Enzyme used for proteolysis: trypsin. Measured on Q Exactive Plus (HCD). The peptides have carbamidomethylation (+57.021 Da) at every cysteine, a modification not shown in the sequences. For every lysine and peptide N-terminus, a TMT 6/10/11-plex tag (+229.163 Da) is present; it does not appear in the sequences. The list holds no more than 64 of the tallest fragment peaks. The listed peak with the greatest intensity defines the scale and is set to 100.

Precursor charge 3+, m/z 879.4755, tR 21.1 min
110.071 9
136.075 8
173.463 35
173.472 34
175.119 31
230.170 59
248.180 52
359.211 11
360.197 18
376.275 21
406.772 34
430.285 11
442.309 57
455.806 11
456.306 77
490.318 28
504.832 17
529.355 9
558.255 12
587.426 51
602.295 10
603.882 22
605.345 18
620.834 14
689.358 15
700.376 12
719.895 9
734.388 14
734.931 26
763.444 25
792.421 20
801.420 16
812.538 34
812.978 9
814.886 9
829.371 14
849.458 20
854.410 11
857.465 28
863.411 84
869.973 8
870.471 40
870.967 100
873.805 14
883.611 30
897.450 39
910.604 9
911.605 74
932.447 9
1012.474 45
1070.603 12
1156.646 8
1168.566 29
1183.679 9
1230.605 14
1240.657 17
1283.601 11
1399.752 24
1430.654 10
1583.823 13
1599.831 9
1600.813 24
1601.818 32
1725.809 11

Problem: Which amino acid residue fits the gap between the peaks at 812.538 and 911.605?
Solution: Delta = 99.067; match: valine (V) (residue mass 99.068).

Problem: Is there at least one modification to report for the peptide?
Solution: No, none to report.

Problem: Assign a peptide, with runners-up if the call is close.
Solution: KPQVPPTFDGVDYEDNK (prob. 0.99)

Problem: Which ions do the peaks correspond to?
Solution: Y immonium (136.075), whole tag (230.170), y1 (376.275), b3^2 (406.772), b4^2 (456.306), y2 (490.318), b5^2 (504.832), internal PPTFD (558.255), b1 (587.426), b7^2 (603.882), y3 (605.345), y4 (734.388), b9^2 (734.931), b10^2 (763.444), b3 (812.538), b11^2 (812.978), y12^2 (814.886), y13-H2O^2 (854.410), y13^2 (863.411), prec-NH3^3 (873.805), a4 (883.611), y5 (897.450), b4 (911.605), y6 (1012.474), y8 (1168.566), y9 (1283.601), y10 (1430.654), y13 (1725.809)